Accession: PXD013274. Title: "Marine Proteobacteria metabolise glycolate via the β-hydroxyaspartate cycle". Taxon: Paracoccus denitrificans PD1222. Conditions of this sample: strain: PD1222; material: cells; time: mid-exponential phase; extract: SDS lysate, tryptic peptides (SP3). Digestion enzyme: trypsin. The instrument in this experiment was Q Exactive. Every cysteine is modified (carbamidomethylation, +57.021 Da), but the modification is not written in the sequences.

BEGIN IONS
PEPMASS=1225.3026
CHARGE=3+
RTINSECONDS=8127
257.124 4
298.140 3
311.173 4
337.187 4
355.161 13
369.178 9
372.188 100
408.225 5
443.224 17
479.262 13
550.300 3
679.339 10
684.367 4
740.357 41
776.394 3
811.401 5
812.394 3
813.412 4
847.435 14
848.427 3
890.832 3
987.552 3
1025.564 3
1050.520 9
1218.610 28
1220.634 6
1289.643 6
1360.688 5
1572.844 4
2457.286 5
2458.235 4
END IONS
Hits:
1. LPLSLSGFTAGMNALVEANKDLAAAPAPAAAPAEAPQQ [0.90]
Elemental formula: C162H261N43O52S
Calculated monoisotopic mass: 3672.8821 Da
Backbone bonds with an ion: 10 of 37
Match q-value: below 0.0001
Neutral mass: 3672.886 Da
Annotated peaks:
* 257.124 = y2-H2O
* 298.140 = internal-PAE
* 311.173 = internal-AAAP
* 337.187 = internal-APAP
* 355.161 = y3-NH3
* 369.178 = internal-APAE
* 372.188 = y3
* 408.225 = internal-PAPAA
* 443.224 = y4
* 479.262 = internal-PAPAAA
* 740.357 = y7
* 811.401 = y8
* 987.552 = b10
* 1050.520 = y11
* 1218.610 = y13
* 1289.643 = b13
* 1360.688 = b14
* 1572.844 = b16